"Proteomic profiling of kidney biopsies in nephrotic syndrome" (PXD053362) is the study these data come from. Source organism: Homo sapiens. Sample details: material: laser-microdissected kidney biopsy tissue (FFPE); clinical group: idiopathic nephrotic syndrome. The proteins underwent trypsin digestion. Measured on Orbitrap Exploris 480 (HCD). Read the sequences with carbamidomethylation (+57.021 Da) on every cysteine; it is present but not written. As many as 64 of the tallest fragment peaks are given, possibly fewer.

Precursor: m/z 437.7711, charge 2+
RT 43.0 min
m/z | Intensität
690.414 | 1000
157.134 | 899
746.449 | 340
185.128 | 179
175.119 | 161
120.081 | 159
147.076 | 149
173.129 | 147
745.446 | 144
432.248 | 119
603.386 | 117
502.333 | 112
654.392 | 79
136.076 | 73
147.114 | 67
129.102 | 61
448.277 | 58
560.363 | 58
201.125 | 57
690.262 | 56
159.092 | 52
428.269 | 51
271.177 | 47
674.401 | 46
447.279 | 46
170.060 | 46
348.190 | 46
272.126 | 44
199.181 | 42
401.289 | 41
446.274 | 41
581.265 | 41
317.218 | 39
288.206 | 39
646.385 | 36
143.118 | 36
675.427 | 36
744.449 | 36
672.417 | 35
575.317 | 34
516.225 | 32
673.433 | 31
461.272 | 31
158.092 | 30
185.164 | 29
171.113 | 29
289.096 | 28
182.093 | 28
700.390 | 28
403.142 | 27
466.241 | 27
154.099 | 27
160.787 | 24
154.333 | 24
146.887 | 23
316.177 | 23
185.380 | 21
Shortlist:
1) AISTTLLR (prob. 0.99)
Modified residues: none; Precursor error: -0.8 ppm; Share of listed intensity explained: 54%; Cleavages seen: 6 of 7; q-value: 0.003; Protein match: Peroxisomal bifunctional enzyme (EHHADH, Q08426); Location: 23-30; Protein's organism: Homo sapiens; Peptide ends: one end was not made by the enzyme; Residues the ladder does not order: A1-I2
Fragment matches: {"y1+": 175.119, "y2+": 288.206, "y3+": 401.289, "y4+": 502.333, "y5+": 603.386, "y6+": 690.414, "b2+": 185.128, "y1-NH3+": 158.092, "y2-NH3+": 271.177, "y6-H2O+": 672.417, "a2+": 157.134, "int. IS-CO": 173.129, "int. IS": 201.125}